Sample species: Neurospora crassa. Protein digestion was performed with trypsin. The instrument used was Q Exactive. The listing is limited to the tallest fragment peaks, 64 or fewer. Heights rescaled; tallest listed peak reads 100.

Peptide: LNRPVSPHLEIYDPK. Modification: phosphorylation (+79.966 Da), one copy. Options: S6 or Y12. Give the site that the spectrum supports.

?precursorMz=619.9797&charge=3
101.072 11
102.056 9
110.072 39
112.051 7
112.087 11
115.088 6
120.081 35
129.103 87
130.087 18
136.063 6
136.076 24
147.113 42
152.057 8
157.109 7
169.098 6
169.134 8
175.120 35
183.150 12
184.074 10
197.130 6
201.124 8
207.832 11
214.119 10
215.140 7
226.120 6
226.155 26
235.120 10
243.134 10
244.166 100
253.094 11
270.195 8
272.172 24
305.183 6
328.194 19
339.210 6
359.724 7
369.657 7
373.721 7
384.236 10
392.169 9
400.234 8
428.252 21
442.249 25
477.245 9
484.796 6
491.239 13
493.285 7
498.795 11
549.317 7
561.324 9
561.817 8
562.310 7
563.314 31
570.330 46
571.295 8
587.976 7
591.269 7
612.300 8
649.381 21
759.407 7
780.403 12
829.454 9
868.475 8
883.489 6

The peptide is LNRPVS[Phospho]PHLEIYDPK, with the modification on S6. The assignment to S6 agrees with b8 2+ at 491.239 and b10 2+ at 612.300, while the assignment to Y12 does not.

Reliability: 99%
Annotation: y2 (244.166) | y1-H2O (129.103) | y1 (147.113) | immonium H (110.072) | b10-H3PO4 2+ (563.314) | y2-H2O (226.155) | b8-H3PO4 2+ (442.249) | immonium Y (136.076) | b6-H3PO4 (649.381) | y1-NH3 (130.087) | b8 2+ (491.239) | immonium R-NH3 (112.087) | b9-H3PO4 2+ (498.795) | b3 (384.236) | internal PHLE (477.245) | immonium E (102.056) | b10 2+ (612.300) | b7-H3PO4 2+ (373.721) | b8-H3PO4 (883.489)